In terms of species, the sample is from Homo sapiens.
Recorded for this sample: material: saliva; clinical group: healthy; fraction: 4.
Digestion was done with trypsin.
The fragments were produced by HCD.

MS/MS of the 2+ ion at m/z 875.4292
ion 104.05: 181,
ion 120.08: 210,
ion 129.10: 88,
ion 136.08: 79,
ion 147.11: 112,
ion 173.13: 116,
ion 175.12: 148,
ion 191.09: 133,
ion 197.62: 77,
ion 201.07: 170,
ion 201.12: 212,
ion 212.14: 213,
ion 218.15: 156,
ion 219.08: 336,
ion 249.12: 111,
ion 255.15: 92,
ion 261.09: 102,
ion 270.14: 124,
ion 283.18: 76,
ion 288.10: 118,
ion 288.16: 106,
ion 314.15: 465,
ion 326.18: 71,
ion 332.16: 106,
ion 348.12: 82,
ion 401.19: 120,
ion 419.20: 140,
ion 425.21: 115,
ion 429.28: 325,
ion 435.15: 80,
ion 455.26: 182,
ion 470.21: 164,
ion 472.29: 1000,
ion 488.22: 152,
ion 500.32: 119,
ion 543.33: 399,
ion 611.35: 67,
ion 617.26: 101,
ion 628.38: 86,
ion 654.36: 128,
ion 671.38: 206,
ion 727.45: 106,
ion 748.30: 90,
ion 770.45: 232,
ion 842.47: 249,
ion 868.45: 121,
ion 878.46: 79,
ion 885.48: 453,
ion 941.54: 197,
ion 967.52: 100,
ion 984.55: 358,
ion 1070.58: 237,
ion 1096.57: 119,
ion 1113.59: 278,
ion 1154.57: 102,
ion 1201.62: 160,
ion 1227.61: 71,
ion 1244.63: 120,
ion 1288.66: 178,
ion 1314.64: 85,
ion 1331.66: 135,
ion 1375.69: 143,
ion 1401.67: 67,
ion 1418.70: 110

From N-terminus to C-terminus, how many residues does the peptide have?
Length: 16 residues.

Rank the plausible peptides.
MSLSSMEVDVQAPR[+0.9840]AK (prob. 95%)

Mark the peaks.
y4 472.29, b3-H2O 314.15, y8 885.48, y5 543.33, y9 984.55, b2 219.08, y10 1113.59, y7 770.45, y2-NH3 201.12, y6 671.38, y4-NH3 455.26, imm(M) 104.05, b2-H2O 201.07, y2 218.15, b5-H2O 488.22, b4 419.20, y12 1331.66, a2 191.09, y6-NH3 654.36, int. SLS-H2O 270.14, y8-NH3 868.45, b4-H2O 401.19, y11 1244.63, y10-NH3 1096.57, y1 147.11, y13 1418.70, int. SLS 288.16, b3 332.16, int. ME 261.09, y9-NH3 967.52, int. PR[+0.9840] 255.15, b7-H2O 748.30, y1-H2O 129.10, y12-NH3 1314.64, int. SME 348.12, int. SSME 435.15, y11-NH3 1227.61, int. APR[+0.9840] 326.18, y13-NH3 1401.67

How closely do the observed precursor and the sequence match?
Since the calculated m/z is 875.4291, the error works out to +0.1 ppm.

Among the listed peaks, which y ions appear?
y1, y2, y4, y5, y6, y7, y8, y9, y10, y11, y12 and y13.

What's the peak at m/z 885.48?
m/z 885.48, ion y8, the last 8 residues (DVQAPRAK), charge 1+.